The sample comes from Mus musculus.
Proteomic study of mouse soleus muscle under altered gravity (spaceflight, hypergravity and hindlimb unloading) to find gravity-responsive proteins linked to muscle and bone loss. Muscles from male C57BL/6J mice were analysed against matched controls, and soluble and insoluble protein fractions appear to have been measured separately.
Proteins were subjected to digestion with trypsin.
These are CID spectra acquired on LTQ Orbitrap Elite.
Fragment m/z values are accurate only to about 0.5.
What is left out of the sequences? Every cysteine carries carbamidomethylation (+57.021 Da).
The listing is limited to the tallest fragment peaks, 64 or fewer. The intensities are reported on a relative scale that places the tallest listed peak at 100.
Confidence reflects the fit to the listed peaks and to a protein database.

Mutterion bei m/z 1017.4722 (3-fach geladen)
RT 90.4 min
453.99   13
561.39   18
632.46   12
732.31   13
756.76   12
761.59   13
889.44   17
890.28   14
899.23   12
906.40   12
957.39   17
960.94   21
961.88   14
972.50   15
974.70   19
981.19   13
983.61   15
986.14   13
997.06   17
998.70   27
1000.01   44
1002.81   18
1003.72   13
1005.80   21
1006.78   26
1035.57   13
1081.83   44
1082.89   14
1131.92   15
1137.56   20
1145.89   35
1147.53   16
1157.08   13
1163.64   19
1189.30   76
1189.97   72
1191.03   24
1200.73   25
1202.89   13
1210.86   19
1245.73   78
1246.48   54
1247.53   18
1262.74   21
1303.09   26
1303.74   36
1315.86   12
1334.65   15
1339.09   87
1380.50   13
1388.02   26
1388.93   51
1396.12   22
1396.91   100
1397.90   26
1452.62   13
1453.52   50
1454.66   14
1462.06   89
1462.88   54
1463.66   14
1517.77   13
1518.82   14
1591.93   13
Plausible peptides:
  KMDADLSQLQTEVEEAVQECRNAEEK - confident
Chemical formula: C123H204N36O50S2 | Monoisotopic mass: 3049.3968 Da | Mass error: -0.7 ppm | Cleavages seen: 13 of 25 | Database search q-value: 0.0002 | Source protein: Myosin-7 (Myh7, Q91Z83) | Location: 1729-1754 | Organism: Mus musculus | Neutral mass: 3049.395 Da
Identified fragments:
m/z 906.40: y7
m/z 453.99: y7(2+)
m/z 1035.57: y8
m/z 1163.64: y9
m/z 1262.74: y10
m/z 960.94: y16(2+)
m/z 1081.83: y18(2+)
m/z 1145.89: y19(2+)
m/z 1189.30: y20(2+)
m/z 1245.73: y21(2+)
m/z 1303.09: y22(2+)
m/z 1339.09: y23(2+)
m/z 1396.12: y24(2+)
m/z 1462.06: y25(2+)
m/z 561.39: b5
m/z 889.44: b8
m/z 1452.62: b25(2+) or y25-H2O(2+)